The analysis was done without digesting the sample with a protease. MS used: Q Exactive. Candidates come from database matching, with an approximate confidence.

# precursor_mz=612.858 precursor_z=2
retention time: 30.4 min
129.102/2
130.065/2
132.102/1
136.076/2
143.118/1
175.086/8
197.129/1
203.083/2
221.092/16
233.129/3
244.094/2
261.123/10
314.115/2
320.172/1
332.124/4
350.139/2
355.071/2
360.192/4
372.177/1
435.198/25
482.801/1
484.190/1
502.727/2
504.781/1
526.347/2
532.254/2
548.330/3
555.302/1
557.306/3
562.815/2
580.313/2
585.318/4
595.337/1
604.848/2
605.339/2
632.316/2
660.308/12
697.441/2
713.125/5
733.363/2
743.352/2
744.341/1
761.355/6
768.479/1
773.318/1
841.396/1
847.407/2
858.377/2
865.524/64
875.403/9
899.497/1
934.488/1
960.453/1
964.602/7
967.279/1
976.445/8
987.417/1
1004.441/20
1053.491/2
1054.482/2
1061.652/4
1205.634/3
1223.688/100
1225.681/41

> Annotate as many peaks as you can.
132.102 is y1, 136.076 is immonium Y, 233.129 is a2, 261.123 is b2, 360.192 is b3, 482.801 is y9 2+, 697.441 is y6, 768.479 is y7, 865.524 is y8, 899.497 is b8, 964.602 is y9, 1061.652 is y10

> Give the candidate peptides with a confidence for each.
YPVPASKRPPL, very strong

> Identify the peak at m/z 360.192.
That's b3 at m/z 360.192, in other words the first 3 residues (YPV), charge 1+.

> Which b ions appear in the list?
b2, b3 and b8.